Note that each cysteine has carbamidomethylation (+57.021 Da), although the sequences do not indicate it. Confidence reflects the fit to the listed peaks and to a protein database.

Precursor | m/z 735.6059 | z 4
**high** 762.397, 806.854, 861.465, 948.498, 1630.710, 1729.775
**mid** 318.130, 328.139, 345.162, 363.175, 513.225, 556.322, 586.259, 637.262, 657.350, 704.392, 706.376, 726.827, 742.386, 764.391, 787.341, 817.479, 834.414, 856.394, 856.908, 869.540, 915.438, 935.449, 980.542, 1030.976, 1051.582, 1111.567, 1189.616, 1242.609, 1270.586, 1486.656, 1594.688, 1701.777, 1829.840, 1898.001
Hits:
1) HPQPPPYGHCVTDSGVVYSVGMQWLK - 0.90
Mods: only the fixed ones
Elemental formula: C133H195N35O37S2
Error: +1.7 ppm
Explained intensity: 57%
Bonds covered: 11 of 25
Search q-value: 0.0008
Source protein: Fibronectin (FN1, P02751)
Position in protein: 299-324
Organism: Homo sapiens
Precursor neutral mass: 2938.394 Da
Termini: one end was not made by the enzyme
Stretches of unproven order: H1-Q3, P4-C10, T12-D13, G21-K26
Assignments: 762.397 (y6); 1630.710 (b15); 806.854 (b15-18^2); 1729.775 (b16); 948.498 (y8); 861.465 (y7); 1111.567 (y9); 1270.586 (b11); 363.175 (b3); 1486.656 (b13); 1701.777 (a16); 586.259 (b10^2); 556.322 (y4-18); 1030.976 (b19-18^2); 787.341 (b14^2)

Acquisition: The sample analysed here came from Homo sapiens. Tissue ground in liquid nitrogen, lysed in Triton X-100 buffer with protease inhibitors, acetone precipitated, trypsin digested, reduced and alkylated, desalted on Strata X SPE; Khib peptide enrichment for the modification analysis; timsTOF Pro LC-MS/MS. Proteolysis: trypsin. The experiment used timsTOF Pro as its mass spectrometer. Note that fragments of known charge are reported as if singly charged.